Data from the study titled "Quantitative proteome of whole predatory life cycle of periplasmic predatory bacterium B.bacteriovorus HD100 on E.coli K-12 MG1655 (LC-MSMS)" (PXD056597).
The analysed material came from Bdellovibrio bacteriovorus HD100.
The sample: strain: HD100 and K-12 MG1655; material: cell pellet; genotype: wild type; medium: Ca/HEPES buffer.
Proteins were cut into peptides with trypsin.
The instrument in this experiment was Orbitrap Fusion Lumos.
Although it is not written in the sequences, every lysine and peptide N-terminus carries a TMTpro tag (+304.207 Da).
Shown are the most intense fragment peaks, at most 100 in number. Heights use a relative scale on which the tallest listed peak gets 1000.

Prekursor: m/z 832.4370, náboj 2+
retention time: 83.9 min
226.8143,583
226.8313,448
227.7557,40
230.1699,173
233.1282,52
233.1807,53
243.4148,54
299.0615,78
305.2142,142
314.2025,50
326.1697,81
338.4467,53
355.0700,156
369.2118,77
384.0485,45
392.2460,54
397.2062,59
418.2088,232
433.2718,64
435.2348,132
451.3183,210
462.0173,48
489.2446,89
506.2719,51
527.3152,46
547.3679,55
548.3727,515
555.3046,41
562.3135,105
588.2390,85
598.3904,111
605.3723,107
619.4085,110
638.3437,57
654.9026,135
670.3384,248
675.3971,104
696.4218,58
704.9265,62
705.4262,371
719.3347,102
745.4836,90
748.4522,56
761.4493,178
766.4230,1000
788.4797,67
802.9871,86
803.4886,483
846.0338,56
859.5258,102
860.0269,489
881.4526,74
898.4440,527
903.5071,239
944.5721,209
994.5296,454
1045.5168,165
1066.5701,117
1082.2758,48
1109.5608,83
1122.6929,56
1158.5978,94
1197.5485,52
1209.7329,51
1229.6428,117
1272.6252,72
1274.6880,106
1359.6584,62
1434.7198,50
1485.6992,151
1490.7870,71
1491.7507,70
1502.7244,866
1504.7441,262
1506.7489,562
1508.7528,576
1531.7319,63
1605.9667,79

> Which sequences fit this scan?
SYDLDFLAPYR
Conf.: 99%
Competing matches: -

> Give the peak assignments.
305.2142 cleaved tag, 392.2460 b1, 418.2088 y3-NH3, 435.2348 y3, 489.2446 y4-NH3, 506.2719 y4, 527.3152 a2, 555.3046 b2, 670.3384 b3, 766.4230 y6, 881.4526 y7, 898.4440 b5, 994.5296 y8, 1045.5168 b6, 1109.5608 y9, 1158.5978 b7, 1229.6428 b8, 1272.6252 y10
Another precursor seems to contribute: TEEIKVTPVIPAVTPSIPVEAPK, charge 4, m/z 832.75; its peaks: 451.3183 y1, 548.3727 y2, 619.4085 y3, 748.4522 y4, 944.5721 y6, 1209.7329 b5, 1605.9667 b9